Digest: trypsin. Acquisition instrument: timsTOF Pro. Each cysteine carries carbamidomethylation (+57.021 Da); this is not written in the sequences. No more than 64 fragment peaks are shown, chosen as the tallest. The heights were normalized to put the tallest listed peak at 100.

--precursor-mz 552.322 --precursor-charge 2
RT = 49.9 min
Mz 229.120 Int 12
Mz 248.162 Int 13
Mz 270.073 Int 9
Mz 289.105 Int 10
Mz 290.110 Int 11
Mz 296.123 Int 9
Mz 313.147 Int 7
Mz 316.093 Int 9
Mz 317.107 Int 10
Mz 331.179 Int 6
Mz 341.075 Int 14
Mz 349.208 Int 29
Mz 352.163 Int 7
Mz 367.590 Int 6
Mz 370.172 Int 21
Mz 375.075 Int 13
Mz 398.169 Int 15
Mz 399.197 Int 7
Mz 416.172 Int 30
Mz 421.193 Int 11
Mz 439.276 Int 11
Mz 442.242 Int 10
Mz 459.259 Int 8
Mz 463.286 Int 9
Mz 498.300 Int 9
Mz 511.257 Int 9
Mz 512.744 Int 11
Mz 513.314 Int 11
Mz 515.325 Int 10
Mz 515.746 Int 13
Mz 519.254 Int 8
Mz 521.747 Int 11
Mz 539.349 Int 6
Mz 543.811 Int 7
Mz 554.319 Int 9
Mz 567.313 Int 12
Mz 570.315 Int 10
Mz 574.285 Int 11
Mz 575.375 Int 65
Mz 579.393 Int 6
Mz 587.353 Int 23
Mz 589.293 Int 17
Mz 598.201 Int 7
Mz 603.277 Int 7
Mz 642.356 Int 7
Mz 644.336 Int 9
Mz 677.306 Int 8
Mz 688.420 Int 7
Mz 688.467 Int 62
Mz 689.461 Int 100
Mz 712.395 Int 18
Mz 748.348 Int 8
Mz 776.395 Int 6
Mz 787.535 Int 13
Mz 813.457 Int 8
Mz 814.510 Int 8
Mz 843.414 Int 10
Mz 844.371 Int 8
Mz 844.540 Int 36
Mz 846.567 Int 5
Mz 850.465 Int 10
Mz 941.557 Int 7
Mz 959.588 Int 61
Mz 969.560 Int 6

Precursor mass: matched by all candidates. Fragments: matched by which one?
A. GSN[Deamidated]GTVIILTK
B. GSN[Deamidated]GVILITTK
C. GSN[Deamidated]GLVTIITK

B, namely GSN[Deamidated]GVILITTK.

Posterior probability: 0.98
Identified fragments:
- 248.162: y2
- 349.208: y3
- 575.375: y5
- 688.467: y6
- 787.535: y7
- 844.540: y8
- 959.588: y9
- 317.107: b4
- 416.172: b5
- 642.356: b7
- 941.557: y9-H2O
- 398.169: b5-H2O
- 511.257: b6-H2O
- 543.811: precursor-NH3^2